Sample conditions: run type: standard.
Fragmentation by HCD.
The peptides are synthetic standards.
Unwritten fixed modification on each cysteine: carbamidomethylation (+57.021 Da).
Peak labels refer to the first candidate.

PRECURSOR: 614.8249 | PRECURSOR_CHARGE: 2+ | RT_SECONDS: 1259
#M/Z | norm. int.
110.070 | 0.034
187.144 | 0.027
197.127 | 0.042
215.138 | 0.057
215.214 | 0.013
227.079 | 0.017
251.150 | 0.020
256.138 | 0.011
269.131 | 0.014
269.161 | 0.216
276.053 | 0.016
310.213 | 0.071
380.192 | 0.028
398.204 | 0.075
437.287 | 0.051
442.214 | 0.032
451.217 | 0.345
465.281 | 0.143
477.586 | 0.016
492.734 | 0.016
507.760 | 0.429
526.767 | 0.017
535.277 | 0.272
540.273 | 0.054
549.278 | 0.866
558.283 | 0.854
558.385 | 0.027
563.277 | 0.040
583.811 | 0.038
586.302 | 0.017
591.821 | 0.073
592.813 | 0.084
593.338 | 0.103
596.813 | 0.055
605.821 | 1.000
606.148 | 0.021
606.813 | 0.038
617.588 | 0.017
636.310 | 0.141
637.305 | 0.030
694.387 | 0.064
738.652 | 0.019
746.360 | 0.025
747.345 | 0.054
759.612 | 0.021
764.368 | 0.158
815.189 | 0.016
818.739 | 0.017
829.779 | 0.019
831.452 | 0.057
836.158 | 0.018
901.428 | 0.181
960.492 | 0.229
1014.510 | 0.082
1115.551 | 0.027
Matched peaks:
269.161	y2 +HL
398.204	y3 +E
636.310	y5 +TH
764.368	y6 +Q
901.428	y7 +H
451.217	y7++
1014.510	y8 +L
507.760	y8++
1115.551	y9 +T
558.283	y9++
215.138	b2 +IT
465.281	b4 +LH
593.338	b5 +Q
694.387	b6 +T
831.452	b7 +H
960.492	b8 +E
549.278	b9++ +H
251.150	y2-H2O
380.192	y3-H2O
746.360	y6-H2O
747.345	y6-NH3
442.214	y7-H2O++
197.127	b2-H2O
310.213	b3-H2O
540.273	b9-H2O++
187.144	a2
437.287	a4
605.821	precursor-H2O++
110.070	imm H
Match: ITLHQTHEHL
Certainty: 0.99
Chemical formula: C54H85N17O16; Order taken from the database: none